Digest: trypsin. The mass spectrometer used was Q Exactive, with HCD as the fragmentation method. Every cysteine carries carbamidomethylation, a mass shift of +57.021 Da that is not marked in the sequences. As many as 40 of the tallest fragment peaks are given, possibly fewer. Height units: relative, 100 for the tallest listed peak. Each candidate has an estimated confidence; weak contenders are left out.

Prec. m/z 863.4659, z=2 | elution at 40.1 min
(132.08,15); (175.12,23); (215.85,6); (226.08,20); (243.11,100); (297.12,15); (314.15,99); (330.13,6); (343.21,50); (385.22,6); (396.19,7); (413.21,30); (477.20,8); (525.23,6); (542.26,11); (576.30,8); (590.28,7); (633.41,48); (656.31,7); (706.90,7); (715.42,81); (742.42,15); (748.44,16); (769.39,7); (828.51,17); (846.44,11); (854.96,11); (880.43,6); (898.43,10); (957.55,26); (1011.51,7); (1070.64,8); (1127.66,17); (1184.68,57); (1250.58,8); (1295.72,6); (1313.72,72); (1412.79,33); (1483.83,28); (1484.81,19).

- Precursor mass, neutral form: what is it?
  1724.917 Da, the result of (m/z minus 1.00728) times 2.

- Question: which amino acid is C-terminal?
  Arginine, written R.

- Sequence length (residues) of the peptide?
  16 residues in total.

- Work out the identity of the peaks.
  y1 +R: 175.12
y3 +PA: 343.21
y6 +PFK: 715.42
y7 +I: 828.51
y8 +E: 957.55
y9 +I: 1070.64
y10 +G: 1127.66
y11 +G: 1184.68
y12 +E: 1313.72
y13 +V: 1412.79
y13++: 706.90
y14 +A: 1483.83
y14++: 742.42
b2 +NQ: 243.11
b3 +A: 314.15
b4 +V: 413.21
b5 +E: 542.26
b8 +GGI: 769.39
b9 +E: 898.43
b10 +I: 1011.51
y12-H2O: 1295.72
b2-NH3: 226.08
b3-NH3: 297.12
b4-NH3: 396.19
b5-NH3: 525.23
a4: 385.22
p-NH3++: 854.96

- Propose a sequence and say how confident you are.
  NQAVEGGIEIPFKPAR 0.99

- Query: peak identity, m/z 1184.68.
  Peak m/z 1184.68 -> y11: the last 11 residues (GGIEIPFKPAR), charge 1+.

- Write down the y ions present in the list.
  y1, y3, y6, y7, y8, y9, y10, y11, y12, y13 and y14.